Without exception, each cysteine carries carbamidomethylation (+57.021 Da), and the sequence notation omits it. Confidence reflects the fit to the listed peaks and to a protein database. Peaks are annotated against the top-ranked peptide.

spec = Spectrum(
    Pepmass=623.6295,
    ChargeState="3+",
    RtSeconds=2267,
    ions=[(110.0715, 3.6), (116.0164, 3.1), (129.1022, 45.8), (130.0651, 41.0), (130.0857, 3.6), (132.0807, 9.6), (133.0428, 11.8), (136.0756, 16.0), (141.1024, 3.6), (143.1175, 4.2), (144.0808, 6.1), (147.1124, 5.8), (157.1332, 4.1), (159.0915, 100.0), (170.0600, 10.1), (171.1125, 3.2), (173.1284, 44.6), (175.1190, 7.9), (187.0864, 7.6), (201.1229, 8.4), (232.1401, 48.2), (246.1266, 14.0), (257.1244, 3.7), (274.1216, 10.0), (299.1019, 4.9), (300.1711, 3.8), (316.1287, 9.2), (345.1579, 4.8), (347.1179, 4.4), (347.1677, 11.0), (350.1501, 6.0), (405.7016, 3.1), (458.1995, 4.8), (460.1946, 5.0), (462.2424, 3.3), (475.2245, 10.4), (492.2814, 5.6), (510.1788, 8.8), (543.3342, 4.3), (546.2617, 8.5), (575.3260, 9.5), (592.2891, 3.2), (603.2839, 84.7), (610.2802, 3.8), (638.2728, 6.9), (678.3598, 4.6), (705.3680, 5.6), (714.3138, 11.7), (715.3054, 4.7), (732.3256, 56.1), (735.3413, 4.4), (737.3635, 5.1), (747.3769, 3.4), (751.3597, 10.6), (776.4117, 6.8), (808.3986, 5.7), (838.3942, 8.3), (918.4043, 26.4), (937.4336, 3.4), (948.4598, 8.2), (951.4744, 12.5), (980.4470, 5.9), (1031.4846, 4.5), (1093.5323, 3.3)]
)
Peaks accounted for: y1 +R = 175.1190, y2 +G = 232.1401, y3 +N(deam) = 347.1677, y4 +Q = 475.2245, y5 +A = 546.2617, y6 +G = 603.2839, y7 +E = 732.3256, y8 +W = 918.4043, y9 +L = 1031.4846, b2 +SI = 201.1229, b4 +KY = 492.2814, b5 +W = 678.3598, b6 +C = 838.3942, b7 +L = 951.4744, y4-NH3 = 458.1995, y7-H2O = 714.3138, y7-NH3 = 715.3054, a2 = 173.1284, int. CL-CO = 246.1266, int. GAQ = 257.1244, int. CL = 274.1216, int. LW = 300.1711, int. WE = 316.1287, int. WC = 347.1179, int. YW = 350.1501, int. YWC = 510.1788, int. KYWC = 638.2728, immonium C(cam) = 133.0428, immonium Y = 136.0756, immonium W = 159.0915
ID: SIKYWCLWEGAQN(deam)GR 99%
Formula: C84H121N23O24S; Source protein: Polymeric immunoglobulin receptor (PIGR, P01833); Organism: Homo sapiens; Order not shown by the fragments: S1-I2, K3-Y4

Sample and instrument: The sample was taken from Homo sapiens. The fragments were produced by HCD.